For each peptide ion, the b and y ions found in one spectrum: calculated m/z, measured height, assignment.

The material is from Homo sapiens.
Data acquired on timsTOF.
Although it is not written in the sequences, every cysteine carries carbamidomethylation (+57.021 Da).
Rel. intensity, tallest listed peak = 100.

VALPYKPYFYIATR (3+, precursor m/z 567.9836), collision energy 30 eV
312.179 25 y5++
623.351 40 y5
709.877 67 y11++
770.420 64 y6
932.524 39 b8
933.483 80 y7
1030.536 100 y8
1158.631 50 y9

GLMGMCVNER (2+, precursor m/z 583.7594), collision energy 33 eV
418.204 8 y3
490.215 11 b5
517.273 38 y4
677.304 46 y5
808.344 30 y6
865.365 100 y7
996.406 30 y8

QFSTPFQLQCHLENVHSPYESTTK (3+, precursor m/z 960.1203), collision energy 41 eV
464.214 37 b4
525.249 100 y9++
561.267 49 b5
631.804 57 y11++
687.817 69 b11++
708.335 92 b6
825.399 47 y7
912.431 64 y8
965.442 37 y16++
1021.984 67 y17++
1027.481 91 b17++
1049.490 51 y9
1077.536 87 b9
1086.013 65 y18++
1208.073 51 y20++
1258.597 77 y21++
1302.113 54 y22++

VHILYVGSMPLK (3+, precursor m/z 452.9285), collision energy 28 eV
237.135 100 b2
350.219 67 b3
357.250 99 y3
463.303 55 b4
488.290 69 y4
575.322 31 y5
626.366 80 b5
632.344 33 y6
731.412 82 y7

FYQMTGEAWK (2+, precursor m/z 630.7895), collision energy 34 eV
311.139 100 b2
439.198 65 b3
590.293 21 y5
691.341 29 y6
822.381 43 y7
857.350 66 b7
950.440 73 y8
1113.503 66 y9

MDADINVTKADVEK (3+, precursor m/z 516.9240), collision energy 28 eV
375.224 100 y3
445.253 64 y8++
561.288 58 y5
616.330 79 y11++
689.383 44 y6
1231.653 66 y11

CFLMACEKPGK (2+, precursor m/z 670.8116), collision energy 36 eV
204.134 51 y2
301.187 45 y3
308.106 93 b2
421.190 70 b3
429.282 81 y4
552.231 51 b4
558.325 65 y5
623.268 70 b5
718.355 100 y6
783.299 41 b6
789.392 87 y7
912.341 55 b7
920.433 35 y8
1033.517 47 y9
1180.585 41 y10

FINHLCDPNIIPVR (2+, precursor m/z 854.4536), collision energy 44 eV
261.160 41 b2
371.240 59 y3
375.203 45 b3
484.324 70 y4
512.262 66 b4
625.346 29 b5
711.451 40 y6
808.504 100 y7
900.403 64 b7
923.531 10 y8
1083.562 36 y9
1196.646 6 y10
1224.583 44 b10
1447.747 31 y12

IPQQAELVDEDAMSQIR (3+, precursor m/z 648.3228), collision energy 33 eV
416.262 31 y3
503.294 100 y4
634.334 44 y5
667.341 93 b6
705.371 43 y6
780.425 74 b7
820.398 32 y7
879.493 27 b8
949.441 31 y8
994.520 31 b9